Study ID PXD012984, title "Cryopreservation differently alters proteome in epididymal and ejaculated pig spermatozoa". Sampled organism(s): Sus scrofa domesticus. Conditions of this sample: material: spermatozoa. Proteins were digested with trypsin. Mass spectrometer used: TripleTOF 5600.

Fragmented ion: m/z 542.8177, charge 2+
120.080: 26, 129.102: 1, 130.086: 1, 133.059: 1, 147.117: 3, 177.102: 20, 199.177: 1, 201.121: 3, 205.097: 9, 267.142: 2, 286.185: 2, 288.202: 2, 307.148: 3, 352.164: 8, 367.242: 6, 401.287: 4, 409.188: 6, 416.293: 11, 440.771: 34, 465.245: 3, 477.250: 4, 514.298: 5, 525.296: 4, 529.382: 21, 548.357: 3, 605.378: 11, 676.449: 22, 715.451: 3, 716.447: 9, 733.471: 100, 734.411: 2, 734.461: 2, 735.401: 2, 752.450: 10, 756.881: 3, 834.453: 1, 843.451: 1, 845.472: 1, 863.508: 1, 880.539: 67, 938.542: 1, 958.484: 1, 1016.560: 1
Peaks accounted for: immonium F 120.080 | y(1)-H2O 129.102 | y(1)-NH3 130.086 | a(2) 177.102 | b(2) 205.097 | y(2)-NH3 286.185 | b(3) 352.164 | y(6)^2+ 367.242 | b(4) 409.188 | y(3) 416.293 | y(7)^2+ 440.771 | y(8)^2+ 514.298 | y(4) 529.382 | y(5) 676.449 | y(6)-NH3 716.447 | y(6) 733.471 | y(7)-NH3 863.508 | y(7) 880.539 | b(8) 938.542
Putative peptide: GFFGFLLRK (99%)
Modified residues: none; Elemental formula: C55H81N13O10; Calculated mass: 1083.6229 Da; Share of listed intensity explained: 83%; Bonds covered: 7 of 8; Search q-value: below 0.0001; Measured neutral mass: 1083.621 Da; Residues the ladder does not order: L7-R8